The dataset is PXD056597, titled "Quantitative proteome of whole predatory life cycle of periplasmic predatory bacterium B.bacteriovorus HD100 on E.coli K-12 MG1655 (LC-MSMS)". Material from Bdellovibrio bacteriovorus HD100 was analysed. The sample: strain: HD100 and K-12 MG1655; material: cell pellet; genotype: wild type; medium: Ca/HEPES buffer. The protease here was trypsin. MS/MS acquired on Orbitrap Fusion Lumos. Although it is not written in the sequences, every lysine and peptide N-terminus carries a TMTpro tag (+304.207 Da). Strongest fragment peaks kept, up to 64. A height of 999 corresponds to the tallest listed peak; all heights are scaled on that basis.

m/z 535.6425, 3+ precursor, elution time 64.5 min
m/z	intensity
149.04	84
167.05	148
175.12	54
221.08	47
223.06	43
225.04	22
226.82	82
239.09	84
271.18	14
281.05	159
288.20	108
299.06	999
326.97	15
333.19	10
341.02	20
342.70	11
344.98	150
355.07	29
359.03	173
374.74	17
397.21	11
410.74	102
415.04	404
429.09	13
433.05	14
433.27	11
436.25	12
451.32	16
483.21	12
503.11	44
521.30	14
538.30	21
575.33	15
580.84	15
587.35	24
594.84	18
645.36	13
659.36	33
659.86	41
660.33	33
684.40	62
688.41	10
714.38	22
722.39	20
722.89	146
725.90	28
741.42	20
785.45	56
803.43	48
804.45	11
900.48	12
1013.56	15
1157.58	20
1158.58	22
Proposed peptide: MRLDTPGLEIR (prob. 99%)
Chemical formula: C63[13C]7H122N18[15N]2O20S; Monoisotopic mass: 1603.9041 Da; Precursor error: +1.0 ppm; Matched intensity: 17%; Observed mass: 1603.906 Da
Ions assigned:
mz,ion
175.12,y1
271.18,y2-NH3
288.20,y2
342.70,y6^2
410.74,b4^2
436.25,b1
538.30,b7^2
575.33,b2-NH3
587.35,y5
594.84,b8^2
659.36,b9^2
659.86,b9^2 isotope
684.40,y6
688.41,b3-NH3
785.45,y7
900.48,y8
1013.56,y9